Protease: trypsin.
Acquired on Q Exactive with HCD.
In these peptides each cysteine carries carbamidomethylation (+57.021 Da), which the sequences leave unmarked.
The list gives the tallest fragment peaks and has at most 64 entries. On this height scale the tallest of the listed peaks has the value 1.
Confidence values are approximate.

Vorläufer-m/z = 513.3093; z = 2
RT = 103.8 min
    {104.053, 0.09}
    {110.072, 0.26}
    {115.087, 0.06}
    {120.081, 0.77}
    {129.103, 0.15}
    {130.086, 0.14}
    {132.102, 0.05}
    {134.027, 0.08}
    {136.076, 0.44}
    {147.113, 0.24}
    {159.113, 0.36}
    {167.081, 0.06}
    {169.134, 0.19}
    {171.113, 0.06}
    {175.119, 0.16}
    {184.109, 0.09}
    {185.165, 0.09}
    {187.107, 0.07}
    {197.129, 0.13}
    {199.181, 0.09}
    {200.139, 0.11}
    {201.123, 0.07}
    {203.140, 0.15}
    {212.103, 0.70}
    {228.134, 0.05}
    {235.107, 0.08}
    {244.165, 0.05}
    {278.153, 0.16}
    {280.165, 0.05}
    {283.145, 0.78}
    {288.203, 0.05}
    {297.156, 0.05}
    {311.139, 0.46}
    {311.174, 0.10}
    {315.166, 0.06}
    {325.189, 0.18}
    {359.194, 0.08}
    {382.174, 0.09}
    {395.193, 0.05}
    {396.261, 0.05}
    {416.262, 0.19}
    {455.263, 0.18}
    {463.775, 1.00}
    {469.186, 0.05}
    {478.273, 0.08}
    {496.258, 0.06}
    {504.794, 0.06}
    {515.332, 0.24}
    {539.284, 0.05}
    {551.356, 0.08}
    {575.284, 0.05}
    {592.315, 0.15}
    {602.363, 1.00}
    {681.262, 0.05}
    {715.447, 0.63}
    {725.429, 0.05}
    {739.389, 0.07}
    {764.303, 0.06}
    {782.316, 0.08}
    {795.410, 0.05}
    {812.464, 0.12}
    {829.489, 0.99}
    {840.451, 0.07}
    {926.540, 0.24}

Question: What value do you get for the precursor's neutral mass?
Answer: M = (m/z − 1.00728) × 2 = 1024.604 Da.

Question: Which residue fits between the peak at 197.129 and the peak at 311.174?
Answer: gap=114.045; residue=asparagine (N); residue mass=114.043

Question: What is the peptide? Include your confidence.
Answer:
* VPNISVQLR, probability 99%

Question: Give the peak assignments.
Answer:
mz,ion
159.113,internal SV-CO
169.134,a2
175.119,y1
184.109,internal PN-CO
187.107,internal SV
197.129,b2
200.139,internal NI-CO
201.123,internal IS
212.103,internal PN
228.134,internal NI
288.203,y2
297.156,internal NIS-H2O
311.174,b3
315.166,internal NIS
325.189,internal PNI
416.262,y3
455.263,y8-NH3 2+
463.775,y8 2+
504.794,precursor-NH3 2+
515.332,y4
602.363,y5
715.447,y6
812.464,y7-NH3
829.489,y7
926.540,y8

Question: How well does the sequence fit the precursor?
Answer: Using the theoretical m/z of 513.3087, one obtains an error of +1.1 ppm.

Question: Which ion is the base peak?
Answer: Ion: y8 2+. m/z: 463.775. Corresponds to the last 8 residues (PNISVQLR), charge 2+.

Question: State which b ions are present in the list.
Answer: b2 and b3.